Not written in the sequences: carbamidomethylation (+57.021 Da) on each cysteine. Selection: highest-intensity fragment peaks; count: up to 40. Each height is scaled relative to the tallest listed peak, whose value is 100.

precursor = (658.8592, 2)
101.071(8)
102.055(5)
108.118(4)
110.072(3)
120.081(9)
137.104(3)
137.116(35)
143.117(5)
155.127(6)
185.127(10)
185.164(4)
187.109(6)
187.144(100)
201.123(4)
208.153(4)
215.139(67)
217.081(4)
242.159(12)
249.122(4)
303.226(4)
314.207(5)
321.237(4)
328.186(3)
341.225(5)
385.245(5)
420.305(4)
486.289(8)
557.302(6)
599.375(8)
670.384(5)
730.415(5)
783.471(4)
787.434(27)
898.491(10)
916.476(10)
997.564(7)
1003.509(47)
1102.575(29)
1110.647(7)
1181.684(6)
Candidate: TLVSEGMLTSLR[Label:13C(6)15N(4)] (prob. 99%)
Theoretical neutral mass: 1315.7045 Da
Precursor mass error: -0.5 ppm
Matched intensity: 68%
Backbone bonds with an ion: 9 of 11
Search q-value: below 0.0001
From protein: HMG box transcription factor BBX (BBX, Q8WY36)
Protein's organism: Homo sapiens
Order not shown by the fragments: T1-L2, S10-L11
Peak assignments: 102.055 (immonium E), 185.127 (y(1)+), 187.109 (internal-VS), 187.144 (a(2)+), 201.123 (internal-SL), 215.139 (b(2)+), 217.081 (internal-SE), 314.207 (b(3)+), 385.245 (y(3)+), 486.289 (y(4)+), 599.375 (y(5)+), 730.415 (y(6)+), 787.434 (y(7)+), 916.476 (y(8)+), 1003.509 (y(9)+), 1102.575 (y(10)+)

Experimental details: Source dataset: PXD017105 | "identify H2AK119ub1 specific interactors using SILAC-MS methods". The specimen is from Homo sapiens. The sample: strain: HEK293T; material: nuclear extract pull-down; extract: mononucleosome pull-down, in-gel digest; bait: H2AK119ub1 mononucleosome and unmodified H2A mononucleosome mixed. The protease used was trypsin. Acquisition details: instrument Q Exactive, fragmentation HCD.